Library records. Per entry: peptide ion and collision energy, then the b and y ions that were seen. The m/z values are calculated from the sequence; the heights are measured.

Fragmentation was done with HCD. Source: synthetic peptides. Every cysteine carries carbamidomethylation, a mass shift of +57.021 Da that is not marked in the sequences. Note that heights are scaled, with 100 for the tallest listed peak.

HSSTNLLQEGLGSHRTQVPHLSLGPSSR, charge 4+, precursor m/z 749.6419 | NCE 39
(175.1190 76.5) y1
(207.0926 9.7) b4++
(225.0982 73.5) b2
(252.1323 7.3) y5++
(262.1510 7.4) y2
(446.2358 14.2) y4
(477.2618 11.5) y9++
(503.2572 45.3) y5
(525.7881 8.8) y10++
(527.2208 42.6) b5
(616.3413 30.5) y6
(640.3049 46.7) b6
(703.3734 100.0) y7
(753.3890 34.2) b7
(809.4083 10.1) b15++
(816.4574 59.2) y8
(879.9716 11.5) y16++
(908.4822 35.4) y17++
(953.5004 25.8) y27+++
(953.5163 25.8) y9
(993.5350 34.2) y19++
(1050.5691 49.8) y10
(1058.0563 13.9) y20++
(1122.0856 10.8) y21++

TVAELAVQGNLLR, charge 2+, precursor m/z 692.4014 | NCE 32
(175.1190 18.0) y1
(201.1234 57.2) b2
(272.1605 27.3) b3
(288.2030 7.7) y2
(400.2429 1.7) y7++
(401.2031 25.0) b4
(401.2871 3.5) y3
(492.3035 1.3) y9++
(514.2871 4.9) b5
(515.3300 5.3) y4
(572.3515 47.4) y5
(585.3243 5.1) b6
(684.3926 3.6) b7
(700.4100 64.4) y6
(799.4785 72.3) y7
(870.5156 100.0) y8
(983.5997 42.4) y9
(1096.5997 1.0) b11
(1112.6422 24.2) y10
(1183.6793 57.3) y11

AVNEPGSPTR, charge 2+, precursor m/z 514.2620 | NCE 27
(171.1128 11.2) b2
(175.1190 0.9) y1
(285.1557 14.9) b3
(307.6665 14.3) y6++
(372.1878 0.3) y7++
(373.2194 5.5) y3
(414.1983 11.2) b4
(429.2092 4.6) y8++
(460.2514 1.3) y4
(478.7434 0.6) y9++
(511.2511 0.2) b5
(517.2729 5.2) y5
(568.2725 0.2) b6
(614.3256 100.0) y6
(655.3046 0.7) b7
(743.3682 9.6) y7
(857.4112 22.3) y8

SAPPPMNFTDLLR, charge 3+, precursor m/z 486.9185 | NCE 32
(159.0764 57.7) b2
(175.1190 55.9) y1
(256.1292 8.4) b3
(288.2030 41.0) y2
(353.1819 9.3) b4
(401.2871 99.3) y3
(516.3140 35.4) y4
(553.7868 17.5) y9++
(602.3132 100.0) y10++
(617.3617 17.5) y5
(650.8395 29.1) y11++
(878.4730 16.5) y7
(1009.5135 6.5) y8
(1106.5663 21.8) y9

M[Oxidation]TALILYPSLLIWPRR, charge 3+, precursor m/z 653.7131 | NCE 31
(175.1190 10.9) y1
(249.0903 45.2) b2
(320.1275 17.3) b3
(428.2728 4.3) y3
(433.2115 9.7) b4
(546.2956 2.9) b5
(569.3482 36.7) y9++
(650.8799 47.3) y10++
(707.4219 100.0) y11++
(727.4362 4.3) y5
(763.9639 92.4) y12++
(820.5060 78.5) y13++
(856.0245 67.5) y14++
(906.5483 13.3) y15++
(1137.6891 8.6) y9

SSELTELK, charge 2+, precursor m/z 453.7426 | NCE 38
(147.1128 62.7) y1
(175.0713 47.3) b2
(260.1969 100.0) y2
(304.1139 8.7) b3
(389.2395 22.4) y3
(490.2871 76.4) y4
(603.3712 65.2) y5
(732.4138 30.8) y6
(819.4458 13.4) y7

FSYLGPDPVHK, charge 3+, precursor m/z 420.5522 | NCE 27
(147.1128 13.3) y1
(235.1077 22.8) b2
(240.6501 24.7) y4++
(284.1717 38.6) y2
(346.6899 39.6) y6++
(375.2007 45.4) y7++
(383.2401 8.1) y3
(398.1711 12.5) b3
(431.7427 24.5) y8++
(480.2929 99.0) y4
(511.2551 2.9) b4
(513.2744 8.0) y9++
(556.7904 8.4) y10++
(568.2766 9.0) b5
(595.3198 19.3) y5
(692.3726 28.7) y6
(749.3940 100.0) y7
(862.4781 27.3) y8

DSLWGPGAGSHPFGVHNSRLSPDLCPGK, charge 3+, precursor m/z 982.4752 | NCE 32
(147.1128 11.7) y1
(203.0663 10.3) b2
(204.1343 18.8) y2
(301.1870 100.0) y3
(316.1503 9.4) b3
(461.2177 20.1) y4
(502.2296 8.2) b4
(559.2511 13.1) b5
(574.3018 20.1) y5
(733.3466 2.5) b15++
(740.8699 5.0) y13++
(784.3624 2.0) b8
(786.3815 10.7) y7
(790.4041 5.0) y14++
(873.4135 4.2) y8
(892.4490 5.1) y16++
(940.9754 42.8) y17++
(980.4641 2.9) b19++
(986.4976 2.5) y9
(1009.5049 8.5) y18++
(1053.0209 4.2) y19++
(1065.4749 5.7) b11
(1080.5221 2.6) b21++
(1081.5316 16.5) y20++
(1117.0502 4.0) y21++
(1145.5609 9.1) y22++
(1186.5620 7.6) b23++
(1194.0873 24.4) y23++
(1222.5980 33.2) y24++
(1243.1040 2.9) b24++
(1309.5961 5.8) b13
(1315.6377 8.5) y25++
(1323.1194 3.8) b25++
(1343.6736 2.9) y12
(1480.7325 7.0) y13
(1636.8224 5.1) y15
(1880.9436 14.5) y17

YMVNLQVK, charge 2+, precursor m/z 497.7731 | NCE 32
(147.1128 9.9) y1
(244.1656 0.2) y4++
(246.1812 11.7) y2
(295.1111 39.4) b2
(350.7213 1.3) y6++
(374.2398 13.7) y3
(394.1795 2.4) b3
(416.2415 1.2) y7++
(487.3239 15.9) y4
(508.2224 1.0) b4
(601.3668 37.9) y5
(621.3065 0.9) b5
(700.4352 100.0) y6
(749.3651 0.3) b6
(831.4757 28.5) y7

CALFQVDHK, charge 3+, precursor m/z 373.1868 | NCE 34
(142.5895 2.9) y2++
(147.1128 36.1) y1
(232.0750 81.6) b2
(284.1717 55.7) y2
(345.1591 100.0) b3
(387.2007 7.3) y6++
(399.1987 20.0) y3
(492.2275 6.9) b4
(498.2671 17.8) y4
(626.3256 6.2) y5
(773.3940 8.6) y6

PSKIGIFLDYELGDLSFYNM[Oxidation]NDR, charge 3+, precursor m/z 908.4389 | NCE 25
(175.1190 14.4) y1
(185.0921 4.8) b2
(313.1870 18.2) b3
(426.2711 12.2) b4
(488.2031 16.6) y7++
(531.7191 20.8) y8++
(588.2611 9.1) y9++
(596.3766 25.3) b6
(632.3346 17.7) b11++
(665.2672 29.8) y5
(674.2853 10.3) y11++
(688.8766 13.5) b12++
(774.9009 58.9) b14++
(828.3305 70.8) y6
(831.4429 11.0) b15++
(874.9589 17.1) b16++
(975.3989 70.2) y7
(1062.4309 100.0) y8
(1175.5150 17.0) y9
(1263.6620 13.8) b11
(1290.5419 17.3) y10
(1347.5634 40.7) y11
(1376.7460 12.3) b12
(1460.6475 13.0) y12
(1548.7944 8.2) b14

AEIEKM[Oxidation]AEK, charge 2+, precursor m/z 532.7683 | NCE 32
(147.1128 100.0) y1
(201.0870 59.0) b2
(432.7284 91.2) y7++
(443.2137 16.3) b4
(494.2279 19.0) y4
(497.2497 36.9) y8++
(622.3229 35.2) y5
(751.3655 35.8) y6
(864.4495 47.8) y7
(918.4237 21.0) b8

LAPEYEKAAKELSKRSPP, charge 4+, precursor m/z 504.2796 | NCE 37
(116.0706 43.8) y1
(185.1284 53.9) b2
(213.1234 43.3) y2
(392.7374 10.2) y7++
(456.2565 17.8) y4
(521.3062 12.2) y9++
(535.2983 32.9) y14+++
(556.8248 21.2) y10++
(578.3124 15.0) y15+++
(584.3515 24.5) y5
(592.3433 39.4) y11++
(610.6634 100.0) y16+++
(656.3908 52.5) y12++
(671.3835 58.4) y6
(720.9121 20.4) y13++
(784.4676 42.9) y7
(802.4437 78.7) y14++
(866.9650 41.0) y15++
(913.5101 27.2) y8
(1041.6051 15.5) y9
(1112.6422 11.3) y10